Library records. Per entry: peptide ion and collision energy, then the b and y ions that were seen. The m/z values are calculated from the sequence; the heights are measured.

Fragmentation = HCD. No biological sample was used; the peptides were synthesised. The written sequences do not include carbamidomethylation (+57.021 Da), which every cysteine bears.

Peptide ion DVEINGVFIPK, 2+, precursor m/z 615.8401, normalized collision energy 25
147.113: 6 [y1];
215.103: 75 [b2];
244.166: 100 [y2];
344.145: 86 [b3];
357.250: 13 [y3];
387.729: 2 [y7^2];
444.271: 2 [y8^2];
457.229: 12 [b4];
504.318: 19 [y4];
508.792: 8 [y9^2];
571.272: 2 [b5];
603.386: 5 [y5];
628.294: 3 [b6];
660.408: 29 [y6];
727.362: 5 [b7];
774.451: 91 [y7];
874.430: 10 [b8];
887.535: 56 [y8];
987.515: 5 [b9];
1016.578: 69 [y9]

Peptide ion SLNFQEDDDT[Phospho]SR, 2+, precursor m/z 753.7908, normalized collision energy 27
175.119: 13 [y1];
201.123: 65 [b2];
262.151: 34 [y2];
315.166: 92 [b3];
443.165: 5 [y3];
462.235: 42 [b4];
523.177: 8 [y8^2];
558.192: 13 [y4];
590.293: 10 [b5];
596.711: 20 [y9^2];
653.733: 35 [y10^2];
673.219: 23 [y5];
710.275: 4 [y11^2];
719.336: 6 [b6];
788.246: 66 [y6];
917.288: 100 [y7];
1045.347: 45 [y8];
1192.415: 72 [y9];
1306.458: 37 [y10]

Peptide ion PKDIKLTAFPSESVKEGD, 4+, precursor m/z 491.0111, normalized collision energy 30
134.045: 18 [y1];
191.066: 4 [y2];
226.155: 16 [b2];
274.140: 2 [y5^2];
291.684: 5 [b5^2];
317.656: 8 [y6^2];
320.109: 3 [y3];
341.182: 20 [b3];
348.226: 8 [b6^2];
371.222: 1 [b10^3];
398.750: 2 [b7^2];
400.233: 1 [b11^3];
434.269: 23 [b8^2];
448.204: 68 [y4];
454.266: 9 [b4];
474.219: 10 [y9^2];
507.803: 100 [b9^2];
547.272: 27 [y5];
556.329: 12 [b10^2];
582.361: 5 [b5];
599.845: 11 [b11^2];
634.304: 61 [y6];
664.366: 6 [b12^2];
695.445: 3 [b6];
707.882: 2 [b13^2];
763.347: 16 [y7];
796.493: 3 [b7];
850.379: 9 [y8];
867.530: 5 [b8];
947.432: 1 [y9];
1014.598: 11 [b9]

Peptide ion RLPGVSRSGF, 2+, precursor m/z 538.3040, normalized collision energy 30
166.086: 33 [y1];
223.108: 22 [y2];
270.192: 55 [b2];
310.140: 12 [y3];
383.738: 46 [b7^2];
403.711: 43 [y8^2];
427.254: 13 [b8^2];
455.764: 19 [b9^2];
460.253: 5 [y9^2];
523.335: 29 [b5];
610.367: 9 [b6];
709.363: 8 [y7];
806.416: 100 [y8];
919.500: 42 [y9]

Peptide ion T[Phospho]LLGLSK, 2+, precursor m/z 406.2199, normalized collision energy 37
147.113: 41 [y1];
234.145: 100 [y2];
315.713: 1 [y6^2];
347.229: 17 [y3];
404.250: 95 [y4];
517.334: 83 [y5];
630.419: 34 [y6]

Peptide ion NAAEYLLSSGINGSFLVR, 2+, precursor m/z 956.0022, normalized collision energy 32
175.119: 20 [y1];
186.087: 33 [b2];
257.124: 25 [b3];
274.187: 7 [y2];
386.167: 32 [b4];
387.271: 6 [y3];
534.340: 7 [y4];
549.230: 18 [b5];
621.372: 4 [y5];
662.314: 17 [b6];
678.393: 12 [y6];
775.398: 9 [b7];
792.436: 28 [y7];
862.430: 2 [b8];
905.520: 11 [y8];
962.542: 42 [y9];
1049.574: 48 [y10];
1119.568: 7 [b11];
1136.606: 100 [y11];
1249.690: 68 [y12];
1362.774: 31 [y13];
1525.837: 19 [y14];
1637.817: 2 [b16];
1654.880: 7 [y15];
1725.917: 1 [y16]

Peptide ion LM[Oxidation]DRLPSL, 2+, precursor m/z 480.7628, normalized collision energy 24
132.102: 23 [y1];
219.134: 4 [y2];
261.127: 17 [b2];
316.187: 61 [y3];
323.173: 9 [b5^2];
371.699: 36 [b6^2];
376.154: 4 [b3];
415.215: 70 [b7^2];
424.221: 16 [y7^2];
429.271: 5 [y4];
532.255: 12 [b4];
585.372: 6 [y5];
645.339: 100 [b5];
700.399: 88 [y6];
829.424: 41 [b7];
847.434: 47 [y7]

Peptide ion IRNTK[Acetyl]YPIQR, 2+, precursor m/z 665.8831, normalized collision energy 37
175.119: 100 [y1];
270.192: 19 [b2];
303.178: 16 [y2];
328.198: 19 [b5^2];
409.730: 12 [b6^2];
416.262: 5 [y3];
458.256: 6 [b7^2];
485.283: 4 [b4];
513.314: 76 [y4];
609.341: 11 [y9^2];
655.389: 40 [b5];
676.378: 48 [y5];
818.452: 82 [b6];
846.483: 32 [y6];
947.531: 26 [y7];
1028.589: 29 [b8];
1061.574: 89 [y8];
1156.647: 31 [b9]

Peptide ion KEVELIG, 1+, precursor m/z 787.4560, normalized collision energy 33
189.123: 8 [y2];
258.145: 30 [b2];
302.207: 5 [y3];
357.213: 47 [b3];
431.250: 4 [y4];
486.256: 37 [b4];
599.340: 100 [b5];
712.424: 66 [b6]

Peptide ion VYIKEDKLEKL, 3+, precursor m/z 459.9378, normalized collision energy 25
132.102: 4 [y1];
251.665: 2 [y4^2];
260.197: 5 [y2];
263.139: 19 [b2];
315.713: 4 [y5^2];
373.226: 12 [y6^2];
389.239: 4 [y3];
501.795: 28 [y8^2];
558.337: 100 [y9^2];
623.856: 7 [b10^2];
633.361: 18 [b5];
639.869: 75 [y10^2];
874.488: 7 [y7];
1002.583: 4 [y8]

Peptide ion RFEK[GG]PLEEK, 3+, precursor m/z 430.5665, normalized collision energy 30
147.113: 13 [y1];
276.155: 21 [y2];
304.177: 14 [b2];
308.171: 39 [y5^2];
338.182: 12 [b4^2];
386.709: 5 [b5^2];
405.198: 17 [y3];
433.219: 46 [b3];
443.251: 2 [b6^2];
493.761: 1 [y7^2];
507.772: 1 [b7^2];
518.282: 26 [y4];
615.335: 100 [y5];
675.357: 16 [b4];
857.473: 1 [y6]